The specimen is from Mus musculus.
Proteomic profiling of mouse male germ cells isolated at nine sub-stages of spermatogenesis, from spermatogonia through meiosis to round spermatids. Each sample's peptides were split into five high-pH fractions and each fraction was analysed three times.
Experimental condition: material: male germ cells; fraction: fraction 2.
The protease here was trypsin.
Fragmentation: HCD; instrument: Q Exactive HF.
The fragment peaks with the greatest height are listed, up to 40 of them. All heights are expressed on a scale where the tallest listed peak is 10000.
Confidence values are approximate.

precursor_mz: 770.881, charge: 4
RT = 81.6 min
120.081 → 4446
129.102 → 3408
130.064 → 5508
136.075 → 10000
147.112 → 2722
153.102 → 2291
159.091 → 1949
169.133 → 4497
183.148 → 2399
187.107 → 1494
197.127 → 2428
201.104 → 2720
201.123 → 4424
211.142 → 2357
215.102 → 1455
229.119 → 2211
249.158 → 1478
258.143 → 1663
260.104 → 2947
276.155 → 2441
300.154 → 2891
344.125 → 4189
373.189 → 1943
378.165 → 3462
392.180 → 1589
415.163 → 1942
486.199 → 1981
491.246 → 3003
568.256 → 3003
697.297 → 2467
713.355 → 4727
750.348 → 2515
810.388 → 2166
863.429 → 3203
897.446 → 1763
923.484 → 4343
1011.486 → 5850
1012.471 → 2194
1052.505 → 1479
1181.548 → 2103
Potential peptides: {"VDYIMQLPVPMDAALNKEELLEYEEK": "99%"}
Explained intensity: 71% | Cleavages seen: 15 of 25 | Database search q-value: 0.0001 | Protein match: Ubiquitin carboxyl-terminal hydrolase 5 (Usp5, P56399) | Precursor neutral mass: 3079.495 Da | Residues whose order the peaks leave open: V1-D2, M5-Q6, P8-V9, P10-M11, D12-K17, Y23-E24
Fragment assignments: 129.102 [y1-H2O] | 136.075 [imm. Y] | 147.112 [y1] | 169.133 [internal-PV-CO] | 183.148 [internal-LP-CO] | 187.107 [a2] | 197.127 [internal-PV] | 211.142 [internal-LP] | 215.102 [b2] | 258.143 [y2-H2O] | 260.104 [internal-MQ] | 276.155 [y2] | 344.125 [internal-PMD] | 373.189 [internal-IMQ] | 378.165 [b3] | 392.180 [internal-DYI] | 415.163 [internal-PMDA] | 486.199 [internal-PMDAA] | 491.246 [b4] | 568.256 [y4] | 697.297 [y5] | 750.348 [b6] | 810.388 [y6] | 863.429 [b7] | 897.446 [y15++] | 923.484 [y7] | 1011.486 [y17++] | 1052.505 [y8] | 1181.548 [y9]